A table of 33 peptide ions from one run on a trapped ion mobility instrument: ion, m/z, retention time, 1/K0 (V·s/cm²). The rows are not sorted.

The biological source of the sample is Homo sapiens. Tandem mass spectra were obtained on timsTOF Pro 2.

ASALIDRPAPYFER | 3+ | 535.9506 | 58.8 min | 0.803
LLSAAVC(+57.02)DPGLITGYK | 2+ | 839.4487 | 75.7 min | 1.106
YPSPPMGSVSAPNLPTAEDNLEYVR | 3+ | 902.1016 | 82.2 min | 1.008
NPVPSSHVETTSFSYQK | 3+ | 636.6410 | 47.3 min | 0.889
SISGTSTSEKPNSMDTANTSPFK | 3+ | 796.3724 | 48.3 min | 0.957
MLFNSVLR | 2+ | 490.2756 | 68.8 min | 0.865
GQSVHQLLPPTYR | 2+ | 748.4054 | 50.6 min | 1.027
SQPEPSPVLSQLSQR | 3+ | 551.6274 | 60.8 min | 0.905
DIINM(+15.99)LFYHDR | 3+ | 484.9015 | 78.8 min | 0.794
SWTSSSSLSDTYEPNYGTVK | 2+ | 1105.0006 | 64.2 min | 1.222
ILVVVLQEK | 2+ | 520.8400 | 65.9 min | 0.905
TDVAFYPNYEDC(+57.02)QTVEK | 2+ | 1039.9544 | 63.3 min | 1.182
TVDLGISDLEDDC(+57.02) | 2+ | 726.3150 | 79.9 min | 1.010
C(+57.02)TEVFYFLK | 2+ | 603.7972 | 78.2 min | 0.939
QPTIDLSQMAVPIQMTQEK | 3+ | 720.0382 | 86.4 min | 0.999
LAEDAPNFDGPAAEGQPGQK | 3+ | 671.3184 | 54.6 min | 0.971
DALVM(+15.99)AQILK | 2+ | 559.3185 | 63.0 min | 0.929
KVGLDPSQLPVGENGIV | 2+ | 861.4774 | 79.8 min | 1.091
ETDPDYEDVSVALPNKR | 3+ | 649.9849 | 58.4 min | 0.998
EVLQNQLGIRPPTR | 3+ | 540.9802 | 56.6 min | 0.902
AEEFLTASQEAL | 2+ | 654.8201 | 75.7 min | 0.972
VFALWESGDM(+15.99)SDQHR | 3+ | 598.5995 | 61.5 min | 0.871
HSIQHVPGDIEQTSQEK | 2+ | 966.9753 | 35.0 min | 1.173
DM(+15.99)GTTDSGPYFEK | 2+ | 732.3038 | 45.3 min | 1.011
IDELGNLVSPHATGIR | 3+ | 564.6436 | 64.6 min | 0.938
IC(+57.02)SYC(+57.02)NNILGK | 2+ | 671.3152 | 52.6 min | 0.992
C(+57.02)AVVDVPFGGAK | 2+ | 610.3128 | 61.8 min | 0.943
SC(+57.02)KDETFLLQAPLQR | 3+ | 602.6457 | 66.4 min | 0.909
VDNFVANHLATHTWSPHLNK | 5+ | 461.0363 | 58.9 min | 0.805
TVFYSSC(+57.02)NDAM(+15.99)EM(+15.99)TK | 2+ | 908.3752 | 42.0 min | 1.096
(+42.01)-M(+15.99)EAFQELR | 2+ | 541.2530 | 65.6 min | 0.888
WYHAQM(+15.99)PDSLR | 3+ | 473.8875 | 41.5 min | 0.850
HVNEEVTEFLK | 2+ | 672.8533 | 56.7 min | 0.996